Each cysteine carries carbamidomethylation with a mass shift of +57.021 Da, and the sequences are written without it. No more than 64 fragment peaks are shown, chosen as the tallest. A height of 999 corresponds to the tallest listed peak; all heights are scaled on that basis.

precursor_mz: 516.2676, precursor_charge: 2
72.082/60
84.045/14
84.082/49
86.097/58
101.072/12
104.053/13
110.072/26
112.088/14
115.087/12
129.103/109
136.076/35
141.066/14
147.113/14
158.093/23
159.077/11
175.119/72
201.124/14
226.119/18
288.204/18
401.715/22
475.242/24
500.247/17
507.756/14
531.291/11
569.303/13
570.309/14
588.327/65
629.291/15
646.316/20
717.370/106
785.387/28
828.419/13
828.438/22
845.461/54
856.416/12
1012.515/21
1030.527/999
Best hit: ADKELNWR
Certainty: high, 99%
Runners-up: -
Modifications: none
Formula: C45H70N14O14
Precursor error: +1.0 ppm
Bonds covered: 5 of 7
Measured neutral mass: 1030.521 Da
Order not shown by the fragments: A1-D2, N6-W7
Ions assigned: 84.045 (E-H2O immonium); 84.082 (K-NH3 immonium); 86.097 (L/I immonium); 112.088 (R-NH3 immonium); 158.093 (y1-NH3); 159.077 (a2); 175.119 (y1); 475.242 (y3); 507.756 (prec-NH3²⁺); 588.327 (y4); 717.370 (y5); 828.438 (y6-NH3); 845.461 (y6)

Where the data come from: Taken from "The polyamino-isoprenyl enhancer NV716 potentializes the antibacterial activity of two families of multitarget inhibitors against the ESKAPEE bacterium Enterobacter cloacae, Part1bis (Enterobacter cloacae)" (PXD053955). Sample organism: Enterobacter cloacae. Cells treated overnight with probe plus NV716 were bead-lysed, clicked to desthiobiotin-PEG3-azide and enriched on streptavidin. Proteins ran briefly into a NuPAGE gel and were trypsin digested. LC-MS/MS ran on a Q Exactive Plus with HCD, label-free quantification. Conditions of this sample: strain: ATCC 23355; material: cell lysate; extract: streptavidin enrichment of click-labelled proteins. For digestion, trypsin was used. The peptides were measured on Q Exactive Plus. Note that fragments of known charge are reported as if singly charged.